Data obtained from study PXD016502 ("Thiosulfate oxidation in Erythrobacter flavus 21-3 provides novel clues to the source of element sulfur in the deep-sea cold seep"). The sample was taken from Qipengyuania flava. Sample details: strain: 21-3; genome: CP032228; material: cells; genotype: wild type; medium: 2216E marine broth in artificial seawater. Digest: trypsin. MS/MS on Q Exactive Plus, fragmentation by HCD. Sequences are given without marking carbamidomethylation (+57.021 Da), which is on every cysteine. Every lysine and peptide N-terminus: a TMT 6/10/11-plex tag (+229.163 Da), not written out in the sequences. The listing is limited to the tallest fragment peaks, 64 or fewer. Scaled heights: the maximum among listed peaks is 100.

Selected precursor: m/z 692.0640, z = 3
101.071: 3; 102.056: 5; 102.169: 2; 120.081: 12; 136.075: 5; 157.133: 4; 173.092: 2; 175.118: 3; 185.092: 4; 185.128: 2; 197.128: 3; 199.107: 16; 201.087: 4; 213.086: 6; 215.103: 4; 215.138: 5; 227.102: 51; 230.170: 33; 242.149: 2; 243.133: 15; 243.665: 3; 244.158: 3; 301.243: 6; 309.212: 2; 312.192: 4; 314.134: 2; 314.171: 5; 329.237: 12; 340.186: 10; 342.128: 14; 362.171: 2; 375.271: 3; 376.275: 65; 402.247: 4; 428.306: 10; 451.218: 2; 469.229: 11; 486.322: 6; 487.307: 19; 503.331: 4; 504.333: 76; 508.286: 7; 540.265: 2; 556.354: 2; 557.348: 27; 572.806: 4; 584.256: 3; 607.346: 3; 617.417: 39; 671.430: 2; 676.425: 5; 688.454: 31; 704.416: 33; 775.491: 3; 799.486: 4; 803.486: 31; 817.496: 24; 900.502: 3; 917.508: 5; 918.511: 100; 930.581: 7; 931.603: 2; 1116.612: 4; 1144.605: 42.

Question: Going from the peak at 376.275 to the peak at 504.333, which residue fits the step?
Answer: The residue mass of glutamine (Q) is 128.059, which matches the gap of 128.058.

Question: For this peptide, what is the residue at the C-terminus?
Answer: That is lysine (K).

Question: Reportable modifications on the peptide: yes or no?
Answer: No, none to report.

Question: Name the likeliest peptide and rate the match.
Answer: VVEFVDPEIEALQK (confidence 99%)

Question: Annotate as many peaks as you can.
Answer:
918.511: b6
504.333: y2
376.275: y1
227.102: internal PE
1144.605: b8
617.417: y3
704.416: b4
230.170: whole tag
803.486: b5
688.454: y4
557.348: b3
817.496: y5
487.307: y2-NH3
199.107: internal PE-CO
243.133: internal EI
342.128: internal DPE
329.237: b1
120.081: immonium F
469.229: internal PEIE
340.186: internal PEI
428.306: b2
930.581: y6
486.322: y2-H2O
301.243: a1
213.086: internal DP
215.138: internal EI-CO
102.056: immonium E
314.171: internal IEA
676.425: a4
157.133: internal AL-CO
215.103: internal VD
799.486: y5-H2O
201.087: internal EA
1116.612: a8
185.092: internal DP-CO
775.491: a5
244.158: y2-NH3++
900.502: b6-H2O
101.071: immonium Q
671.430: y4-NH3
540.265: internal PEIEA
242.149: internal LQ
362.171: internal FVD
309.212: y3++
173.092: internal EA-CO
185.128: internal AL